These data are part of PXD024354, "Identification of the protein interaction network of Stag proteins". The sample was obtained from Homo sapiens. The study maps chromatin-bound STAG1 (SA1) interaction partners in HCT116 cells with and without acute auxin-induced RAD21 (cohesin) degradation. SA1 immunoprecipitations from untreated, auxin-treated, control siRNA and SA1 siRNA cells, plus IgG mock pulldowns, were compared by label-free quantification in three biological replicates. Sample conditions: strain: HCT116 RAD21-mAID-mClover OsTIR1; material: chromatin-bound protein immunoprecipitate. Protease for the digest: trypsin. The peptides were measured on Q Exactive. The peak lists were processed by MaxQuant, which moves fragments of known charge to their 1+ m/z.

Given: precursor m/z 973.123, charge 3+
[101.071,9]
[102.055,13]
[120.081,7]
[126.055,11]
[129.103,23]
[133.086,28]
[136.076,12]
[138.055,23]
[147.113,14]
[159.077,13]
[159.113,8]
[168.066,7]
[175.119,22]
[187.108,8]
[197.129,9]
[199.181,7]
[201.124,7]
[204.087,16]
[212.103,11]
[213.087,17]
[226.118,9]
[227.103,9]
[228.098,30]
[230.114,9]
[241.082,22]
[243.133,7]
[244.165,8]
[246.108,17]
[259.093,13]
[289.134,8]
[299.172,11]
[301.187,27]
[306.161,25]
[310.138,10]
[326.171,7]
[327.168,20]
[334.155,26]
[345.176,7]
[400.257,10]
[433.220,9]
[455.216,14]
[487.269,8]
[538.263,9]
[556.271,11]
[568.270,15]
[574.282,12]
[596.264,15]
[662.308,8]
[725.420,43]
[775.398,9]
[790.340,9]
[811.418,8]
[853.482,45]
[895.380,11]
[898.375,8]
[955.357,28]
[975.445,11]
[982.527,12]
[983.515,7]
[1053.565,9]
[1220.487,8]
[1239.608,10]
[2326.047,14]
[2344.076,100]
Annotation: 147.113 is y(1); 244.165 is y(2); 301.187 is y(3); 400.257 is y(4); 725.420 is y(7); 853.482 is y(9); 982.527 is y(10); 1053.565 is y(11); 1239.608 is y(13); 2344.076 is y(23); 159.077 is b(2); 246.108 is b(3); 345.176 is b(4); 574.282 is b(6); 129.103 is y(1)-H2O; 2326.047 is y(23)-H2O; 228.098 is b(3)-H2O; 327.168 is b(4)-H2O; 455.216 is b(5)-H2O; 556.271 is b(6)-H2O; 159.113 is internal SV-CO; 187.108 is internal SV; 212.103 is internal QT-H2O; 213.087 is internal PD; 226.118 is internal GAP; 227.103 is internal PE; 230.114 is internal QT; 241.082 is internal EE-H2O; 259.093 is internal EE; 310.138 is internal PPD; 326.171 is internal PDL; 101.071 is Q immonium; 102.055 is E immonium
Top hit: TGSVQTPPDLESSEEVDAAEGAPEVVGPK, carrying a sodium ion in place of a proton (+21.982 Da) at an undetermined site
Conf.: low, 40%